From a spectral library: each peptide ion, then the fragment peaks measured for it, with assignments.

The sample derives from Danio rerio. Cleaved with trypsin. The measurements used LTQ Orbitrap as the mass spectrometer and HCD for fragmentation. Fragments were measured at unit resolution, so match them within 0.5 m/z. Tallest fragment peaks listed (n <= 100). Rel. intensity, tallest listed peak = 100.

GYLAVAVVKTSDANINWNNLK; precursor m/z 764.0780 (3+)
129.04 95 y1-H2O
130.20 44
136.00 72 Y immonium
147.00 40 y1
171.09 55
193.03 100 a2
209.01 28
220.96 40 b2
228.24 33
242.15 43 y2-H2O
244.13 41
247.96 22
313.23 20
334.16 100 b3
341.01 47
369.27 26
373.99 54 y3
394.13 32
419.27 42
432.21 38
475.99 29
477.33 47
484.16 27
488.35 31 y4
513.19 38
515.50 33
517.86 26
526.18 30
528.68 38
531.18 29
602.24 31
617.28 23
653.69 25
674.50 35 y5 or b7
675.33 31
676.55 28
731.34 21
736.25 25
757.18 37
771.31 32
788.58 29 y6
802.21 15
814.56 31
817.54 34
858.84 21 y15^2+
862.24 29
883.13 26
926.98 19
959.67 13
962.60 34
967.64 37
971.49 19
981.06 26
1003.30 48
1015.66 40 y8
1054.01 27
1065.45 12
1086.58 36 y9
1090.30 16
1109.62 14
1112.65 13
1119.57 13
1122.78 16
1126.70 15
1175.82 25
1202.65 9
1241.33 11
1248.68 9
1272.61 9
1289.59 12
1297.65 11
1324.74 21
1331.45 15
1372.67 13 y12-NH3 or b14-NH3
1378.96 8
1389.66 54 y12 or b14
1390.75 36
1471.11 5
1485.53 10
1487.96 26
1488.80 11
1517.78 20 y13
1518.85 12 y13 iso1
1584.68 10
1617.93 13
Reliability: secure, 99%

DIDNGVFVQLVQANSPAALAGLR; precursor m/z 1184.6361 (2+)
126.04 25
137.98 28
166.99 28
172.03 28
186.10 26
196.88 30
204.07 49
229.19 27 b2
242.25 28
255.15 30
274.13 100
287.19 45
323.20 39
342.88 35
345.09 49 y3
355.21 31
366.23 26
369.21 32
428.19 26
464.08 26
465.12 20
481.33 22
496.27 25
498.20 20 b5-NH3
510.06 19
512.29 22
515.12 27 b5
516.06 30
519.23 17
545.12 21
625.26 29
650.53 21
653.25 19
667.34 23
682.45 20
695.44 21
717.70 31
719.27 22
732.46 36
733.26 41
768.52 67 y8
769.44 25 y8 iso1
814.43 13
855.51 22 y9
856.44 56
861.30 17
882.18 14
883.89 15
916.28 15
927.01 12
930.66 14
934.45 23
969.55 22 y10
970.69 23 b9-H2O
1001.76 15
1010.45 12
1040.69 80 y11
1041.69 59 y11 iso1
1042.73 23
1065.90 19
1103.55 22
1123.30 18
1151.48 56
1152.60 18
1168.70 65 y12
1169.78 30 y12 iso1
1211.58 17
1247.74 14
1267.74 65 y13
1268.73 48 y13 iso1
1269.89 19
1300.71 15
1342.90 13
1381.02 47 y14
1381.86 25 y14 iso1
1383.01 24
1384.29 9
1401.66 14
1426.61 10
1465.73 9
1477.08 11
1491.88 12 y15-NH3
1493.13 12
1508.81 44 y15
1509.96 64
1510.89 37
1529.89 10
1539.89 19
1575.89 14
1607.90 25 y16
1608.96 32
1640.98 10
1691.73 9
1738.98 22
1756.04 59
1757.04 15
1758.12 9
1778.73 15
1865.30 8
1925.92 10
Reliability: secure, 99%

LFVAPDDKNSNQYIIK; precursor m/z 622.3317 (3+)
120.20 22 F immonium
129.02 45 y1-H2O
130.03 16
135.97 18 Y immonium
147.08 40 y1
182.11 15
200.06 24
204.11 25
219.19 15
233.17 100 a2
260.07 34 y2
261.05 69 b2
323.08 7
328.06 16
341.17 11
360.19 11 b3
373.25 8 y3
399.10 6
424.24 8
425.35 8
445.07 6
456.13 12
457.19 6
499.41 8
517.70 9
527.16 7
532.00 11
536.36 9 y4
553.27 7
588.94 9
612.02 12 y10^2+
612.88 6
614.42 6
649.28 14
664.31 6 y5
683.56 7
706.97 9
718.06 23 y12^2+
719.23 11
744.78 11
753.31 18 y13^2+
754.28 11
802.36 6
865.54 13 y7
866.33 6
883.35 9
885.63 5
899.36 6
946.37 5
949.50 6
970.27 5
979.59 21 y8
996.54 6
997.55 6
1013.56 8
1014.50 7
1018.42 4
1030.72 4
1062.48 6
1063.44 4
1100.97 4
1107.74 8 y9
1108.70 4 y9 iso1
1111.55 5
1152.74 4
1157.79 4
1246.43 4
1247.73 4
1248.66 5
1266.72 5
1267.65 4
1297.93 4
1307.41 2
1317.34 2
1324.95 2
1337.81 6 y11
1338.67 5 y11 iso1
1396.00 2
1407.82 2
1408.96 2
1412.92 5
1414.07 3
1434.89 3 y12
1435.92 4
1505.68 1 y13
1526.94 1
1527.90 1
1596.31 1
Reliability: secure, 99%

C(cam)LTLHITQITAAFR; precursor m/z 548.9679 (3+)
145.00 21
158.17 31
158.99 15
173.06 17
175.17 60 y1
197.07 14 y3^2+
215.09 24
223.11 28
229.19 21
246.14 62 a2
274.06 31 b2
277.10 18
305.31 20
334.17 20
352.25 31
357.12 60 b3-H2O
375.10 27 b3
376.07 39 y3-NH3
411.13 16 b7-H2O^2+
448.13 20
464.14 94 y4
465.31 23 y4 iso1
467.16 23
474.67 14
512.46 19
542.39 15
565.22 100 y5
567.20 18
597.28 15 a5
607.16 13 b5-H2O
625.38 23 b5
652.19 15
655.16 15
678.39 21 y6
679.23 14
713.00 7
715.25 8
731.61 12
743.32 9 y13^2+
782.62 15
789.47 17
804.39 5
806.37 8 y7
807.51 27
821.33 16 b7-H2O
840.55 5
851.46 9
907.56 29 y8
908.61 26
950.37 11
967.36 29 b8
979.53 8
981.60 9
1020.47 39 y9
1021.40 8 y9 iso1
1022.48 8
1023.45 7
1052.98 11
1054.68 5
1239.63 3
1311.57 7
Reliability: secure, 99%

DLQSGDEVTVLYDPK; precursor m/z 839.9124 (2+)
136.14 24 Y immonium
146.96 21 y1
154.02 27
157.13 23
171.03 20
186.12 45
201.14 100 a2
203.09 29
226.17 33 y2-H2O
229.08 46 b2
244.12 80 y2
273.13 27
304.01 19
312.06 23
338.91 19
353.04 20
359.10 22 y3
361.03 24
419.27 16
445.30 12
465.23 11
476.19 22
482.51 38
485.16 12
524.09 13
575.34 14
583.22 18
588.54 22
594.03 16
597.27 25
606.44 16
611.20 14
616.29 20 b6
635.18 26 y5
671.19 23
699.39 13
724.35 19
734.37 16 y6
747.09 20
761.29 16
781.45 32
787.78 15
816.48 12
835.60 16
837.43 15
851.35 22
895.59 16
918.70 9
923.71 12
936.10 28
939.53 11
951.61 29
953.84 12
1003.27 13
1027.26 19
1052.93 7
1063.60 14 y9
1074.52 9
1077.56 19
1135.74 23
1177.68 19
1178.55 34 y10
1180.49 14
1191.83 23
1192.57 26
1249.02 23
1316.09 11
1321.79 26
1322.59 45 y12
1323.95 6
1416.84 6
1434.97 15
Reliability: secure, 99%

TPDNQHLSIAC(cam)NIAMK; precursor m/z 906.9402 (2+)
130.06 20 y1-NH3
147.11 31 y1
175.09 17
179.13 10
198.37 9
199.18 13 b2
222.18 11
258.18 19
278.06 25 y2
281.36 10
292.10 10
294.12 11
344.26 24
345.13 22
349.26 41 y3
371.32 25
372.17 33
373.42 21
421.88 28
441.14 13
454.63 14
457.20 20
482.18 15
486.12 16
521.19 28
544.22 20
556.20 19 b5
576.37 21 y5
592.06 27
597.19 24
629.16 33
667.51 40
675.30 31 b6-H2O
676.52 100 b12^2+
677.62 34
678.65 31
710.78 28
718.94 31
750.38 32 y13^2+
759.31 26
773.52 25
793.54 25
806.37 42 b7
807.47 79 y7
885.29 53
889.44 47
893.37 33 b8
898.13 81 precursor-H2O^2+
920.48 21 y8
932.19 16
988.52 22 b9-H2O
1005.34 12
1006.48 14 b9
1007.49 63 y9
1008.46 34 y9 iso1
1025.36 11
1073.17 14
1101.62 8
1103.54 10
1120.64 34 y10
1121.62 21 y10 iso1
1161.61 11
1191.51 19
1202.65 17
1237.48 13 b11
1238.39 7 b11 iso1
1257.79 37 y11
1258.64 16 y11 iso1
1276.42 8
1323.58 7 a12
1337.58 7
1351.65 29 b12
1369.97 8
1391.58 9
1397.64 6
1419.67 6
1443.32 3
1464.61 11 b13
1465.61 15
1473.74 5
1493.72 5
1518.27 5
1519.62 9
1535.68 13 b14
1536.75 2 b14 iso1
1563.21 3
1590.86 6
1666.68 3 b15
1684.91 3
Reliability: secure, 99%